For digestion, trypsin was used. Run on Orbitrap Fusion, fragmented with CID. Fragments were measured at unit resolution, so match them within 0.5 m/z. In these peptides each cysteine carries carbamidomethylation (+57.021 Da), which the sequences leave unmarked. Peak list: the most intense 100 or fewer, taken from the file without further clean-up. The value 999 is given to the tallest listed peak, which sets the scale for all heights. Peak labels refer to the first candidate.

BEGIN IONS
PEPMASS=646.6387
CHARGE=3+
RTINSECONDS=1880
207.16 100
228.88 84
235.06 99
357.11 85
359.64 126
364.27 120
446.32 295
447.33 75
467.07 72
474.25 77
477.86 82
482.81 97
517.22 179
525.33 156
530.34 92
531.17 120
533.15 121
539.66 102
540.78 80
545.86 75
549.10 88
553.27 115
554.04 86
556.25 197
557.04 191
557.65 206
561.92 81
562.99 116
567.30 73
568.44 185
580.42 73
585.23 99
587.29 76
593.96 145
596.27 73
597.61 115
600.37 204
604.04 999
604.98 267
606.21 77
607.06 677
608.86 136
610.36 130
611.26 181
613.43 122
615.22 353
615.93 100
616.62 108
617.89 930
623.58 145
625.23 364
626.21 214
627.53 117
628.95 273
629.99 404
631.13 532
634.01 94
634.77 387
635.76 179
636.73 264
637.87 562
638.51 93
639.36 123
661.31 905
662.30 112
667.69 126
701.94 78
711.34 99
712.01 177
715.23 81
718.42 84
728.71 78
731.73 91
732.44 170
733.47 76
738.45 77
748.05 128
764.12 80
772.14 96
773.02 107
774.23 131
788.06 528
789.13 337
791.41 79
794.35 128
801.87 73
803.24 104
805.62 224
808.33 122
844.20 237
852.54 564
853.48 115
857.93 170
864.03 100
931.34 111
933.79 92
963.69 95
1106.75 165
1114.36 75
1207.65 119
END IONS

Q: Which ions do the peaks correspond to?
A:
m/z 446.32: y4
m/z 517.22: y5 +A
m/z 661.31: y7 +GS
m/z 732.44: y8 +A
m/z 803.24: y9 +A
m/z 467.07: y10 2+ +E
m/z 788.06: y17 2+
m/z 852.54: y18 2+ +E
m/z 933.79: y19 2+ +Y
m/z 235.06: b2 +AY
m/z 364.27: b3 +E
m/z 568.44: b11 2+
m/z 639.36: b13 2+ +AA
m/z 667.69: b14 2+ +G
m/z 711.34: b15 2+ +S
m/z 587.29: y6-NH3
m/z 931.34: b9-H2O
m/z 207.16: a2
m/z 604.04: b12 2+ or y6
m/z 447.33: y4 13C
m/z 662.30: y7 13C
m/z 733.47: y8 13C

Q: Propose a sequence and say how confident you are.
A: AYEGGYNHGGEAAGSASLAR (confidence 0.99)

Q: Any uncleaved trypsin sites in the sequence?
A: Count: 0.

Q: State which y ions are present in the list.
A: y4, y5, y7, y8, y9, y10, y17, y18 and y19.

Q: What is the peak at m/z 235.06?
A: m/z: 235.06 | Ion: b2 | Description: the first 2 residues (AY), charge 1+

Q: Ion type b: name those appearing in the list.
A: b2, b3, b11, b13, b14 and b15.